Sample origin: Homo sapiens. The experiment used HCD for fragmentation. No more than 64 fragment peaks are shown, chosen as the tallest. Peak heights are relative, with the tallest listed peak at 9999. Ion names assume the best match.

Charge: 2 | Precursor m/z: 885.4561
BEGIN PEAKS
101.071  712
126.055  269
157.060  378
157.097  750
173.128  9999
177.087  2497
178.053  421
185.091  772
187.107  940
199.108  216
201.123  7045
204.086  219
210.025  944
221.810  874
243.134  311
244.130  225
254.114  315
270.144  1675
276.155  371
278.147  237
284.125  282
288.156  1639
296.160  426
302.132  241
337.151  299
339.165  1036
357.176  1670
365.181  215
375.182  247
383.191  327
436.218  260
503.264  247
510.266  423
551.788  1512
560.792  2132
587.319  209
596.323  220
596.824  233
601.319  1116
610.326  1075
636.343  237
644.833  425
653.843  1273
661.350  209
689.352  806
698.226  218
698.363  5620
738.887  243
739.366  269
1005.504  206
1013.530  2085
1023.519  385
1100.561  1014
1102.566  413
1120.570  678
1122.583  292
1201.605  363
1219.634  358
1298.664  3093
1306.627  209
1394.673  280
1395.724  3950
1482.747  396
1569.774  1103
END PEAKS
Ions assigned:
| m/z | ion |
|---|---|
| 157.097 | internal-SP-28 |
| 173.128 | a2 |
| 177.087 | y2 |
| 185.091 | internal-SP |
| 187.107 | internal-VS |
| 199.108 | internal-PT |
| 201.123 | b2 |
| 244.130 | internal-AAT |
| 270.144 | b3-18 |
| 276.155 | y3 |
| 278.147 | internal-PPT-18 |
| 288.156 | b3 |
| 296.160 | internal-PPT |
| 357.176 | b4-18 |
| 375.182 | b4 |
| 383.191 | internal-SPPT |
| 601.319 | y13^2 |
| 636.343 | internal-PPTSPR |
| 689.352 | y15-18^2 |
| 698.363 | y15^2 |
| 738.887 | b16-18^2 |
| 739.366 | b8-18 |
| 1013.530 | y11 |
| 1100.561 | y12 |
| 1201.605 | y13 |
| 1298.664 | y14 |
| 1395.724 | y15 |
| 1482.747 | y16 |
| 1569.774 | y17 |
Rank 1: TVSSPPTSPRPGSAATVSA
Chance of being right: 99%
Molecular formula: C74H124N22O28 | Monoisotopic mass: 1768.8955 Da | Matched intensity: 74% | Cleavages seen: 9 of 18 | Source protein: Signal recognition particle subunit SRP72 (SRP72, O76094) | Organism: Homo sapiens | Neutral mass: 1768.898 Da